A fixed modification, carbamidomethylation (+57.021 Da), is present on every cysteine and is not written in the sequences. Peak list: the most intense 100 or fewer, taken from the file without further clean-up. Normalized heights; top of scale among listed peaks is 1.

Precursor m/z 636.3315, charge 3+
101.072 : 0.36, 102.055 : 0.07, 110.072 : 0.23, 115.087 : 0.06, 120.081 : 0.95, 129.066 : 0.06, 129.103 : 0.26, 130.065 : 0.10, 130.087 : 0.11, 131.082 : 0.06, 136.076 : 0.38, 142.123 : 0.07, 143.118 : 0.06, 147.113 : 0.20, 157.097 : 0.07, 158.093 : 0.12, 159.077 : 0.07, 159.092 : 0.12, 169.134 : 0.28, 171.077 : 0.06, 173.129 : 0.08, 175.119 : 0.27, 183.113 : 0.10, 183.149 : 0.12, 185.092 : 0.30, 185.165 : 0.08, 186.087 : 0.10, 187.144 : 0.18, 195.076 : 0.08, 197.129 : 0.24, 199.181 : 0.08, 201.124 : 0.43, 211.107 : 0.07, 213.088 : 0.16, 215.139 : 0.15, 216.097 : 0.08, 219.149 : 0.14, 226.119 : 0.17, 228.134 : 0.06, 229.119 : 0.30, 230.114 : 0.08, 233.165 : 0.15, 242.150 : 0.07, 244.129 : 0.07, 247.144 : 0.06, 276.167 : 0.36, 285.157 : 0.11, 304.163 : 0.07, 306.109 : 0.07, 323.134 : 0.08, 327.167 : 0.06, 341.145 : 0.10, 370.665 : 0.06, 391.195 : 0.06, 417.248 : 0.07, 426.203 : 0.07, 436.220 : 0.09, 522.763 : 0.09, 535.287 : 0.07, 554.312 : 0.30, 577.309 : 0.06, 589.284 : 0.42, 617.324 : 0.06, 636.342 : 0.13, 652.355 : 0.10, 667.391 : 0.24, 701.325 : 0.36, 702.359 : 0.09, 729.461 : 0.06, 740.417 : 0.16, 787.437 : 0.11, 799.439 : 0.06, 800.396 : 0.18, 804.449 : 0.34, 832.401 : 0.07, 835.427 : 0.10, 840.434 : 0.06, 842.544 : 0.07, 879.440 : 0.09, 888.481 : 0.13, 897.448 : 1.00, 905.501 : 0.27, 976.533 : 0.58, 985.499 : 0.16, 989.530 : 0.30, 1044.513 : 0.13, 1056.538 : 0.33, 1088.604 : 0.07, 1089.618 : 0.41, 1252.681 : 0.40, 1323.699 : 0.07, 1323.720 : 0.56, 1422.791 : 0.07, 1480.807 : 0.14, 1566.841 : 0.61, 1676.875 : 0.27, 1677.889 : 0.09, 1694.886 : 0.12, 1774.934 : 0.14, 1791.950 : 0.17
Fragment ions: y1 at 175.12, y2 at 304.16, y3 at 417.25, y4 at 554.31, y5 at 667.39, y6 at 804.45, y7 at 905.50, y8 at 976.53, y9 at 1089.62, y10 at 1252.68, y11 at 1323.72, y12 at 1422.79, y13^2 at 740.42, y14 at 1566.84, y15 at 1694.89, y16 at 1791.95, b2 at 213.09, b3 at 341.15, y1-NH3 at 158.09, y7-NH3 at 888.48, y15-H2O at 1676.88, y16-NH3 at 1774.93, b2-H2O at 195.08, b3-H2O at 323.13, a2 at 185.09, internal SGV-H2O at 226.12, internal GVA at 228.13, internal SGV at 244.13, internal GVAY at 391.20, Imm-Q at 101.07, Imm-E at 102.06, Imm-H at 110.07, Imm-Y at 136.08, y15-H2O iso1 at 1677.89
ID: DPQSGVAYLATHLHLER
Confidence in the match: confident, 99%
Mods: none
Precursor mass error: +1.6 ppm
Matched intensity: 42%
Bond coverage: 16 of 16
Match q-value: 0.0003
Species: Trypanosoma brucei
Measured neutral mass: 1905.973 Da
Order not fixed by the main ion series: none

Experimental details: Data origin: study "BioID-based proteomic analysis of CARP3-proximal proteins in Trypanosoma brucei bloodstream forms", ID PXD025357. The sample was obtained from Trypanosoma brucei. Sample details: material: cells; time: bloodstream form. Digestion: trypsin. The peptides were measured on Q Exactive. Fragment m/z values are singly charged equivalents where a charge could be assigned, and as recorded otherwise.